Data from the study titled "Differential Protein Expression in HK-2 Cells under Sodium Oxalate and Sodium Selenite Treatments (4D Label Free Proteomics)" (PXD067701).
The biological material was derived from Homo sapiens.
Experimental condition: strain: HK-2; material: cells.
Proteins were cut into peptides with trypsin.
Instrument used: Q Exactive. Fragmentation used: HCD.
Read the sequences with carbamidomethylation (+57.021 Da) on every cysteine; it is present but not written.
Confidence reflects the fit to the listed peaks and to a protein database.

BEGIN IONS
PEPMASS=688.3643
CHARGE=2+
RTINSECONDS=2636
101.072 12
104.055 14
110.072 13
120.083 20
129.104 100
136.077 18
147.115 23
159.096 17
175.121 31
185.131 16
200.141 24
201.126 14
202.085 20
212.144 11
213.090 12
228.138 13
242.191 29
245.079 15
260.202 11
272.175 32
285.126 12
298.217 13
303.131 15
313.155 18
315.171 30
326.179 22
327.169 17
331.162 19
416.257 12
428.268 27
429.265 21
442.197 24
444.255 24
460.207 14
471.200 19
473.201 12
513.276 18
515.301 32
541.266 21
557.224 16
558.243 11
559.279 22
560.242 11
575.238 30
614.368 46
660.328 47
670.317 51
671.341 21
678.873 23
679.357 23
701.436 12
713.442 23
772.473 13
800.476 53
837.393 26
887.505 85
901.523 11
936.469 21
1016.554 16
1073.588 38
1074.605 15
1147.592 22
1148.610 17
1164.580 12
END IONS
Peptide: SGGTWSSVVSGVPR
Confidence in the match: 0.99
Other possibilities: none
Mods: none | Molecular formula: C59H94N18O20 | Calculated mass: 1374.6892 Da | Mass error: +18.1 ppm | Explained intensity: 34% | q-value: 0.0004 | Protein match: Ataxin-2 (ATXN2, Q99700) | Location: 669-682 | Species: Homo sapiens | Observed mass: 1374.714 Da
Assignments:
  159.096 imm W
  175.121 y_1
  202.085 b_3
  272.175 y_2
  285.126 b_4-H2O
  303.131 b_4
  428.268 y_4
  444.255 y_9²⁺
  471.200 b_5-H2O
  515.301 y_5
  558.243 b_6-H2O
  614.368 y_6
  679.357 p-H2O²⁺
  713.442 y_7
  800.476 y_8
  887.505 y_9
  1073.588 y_10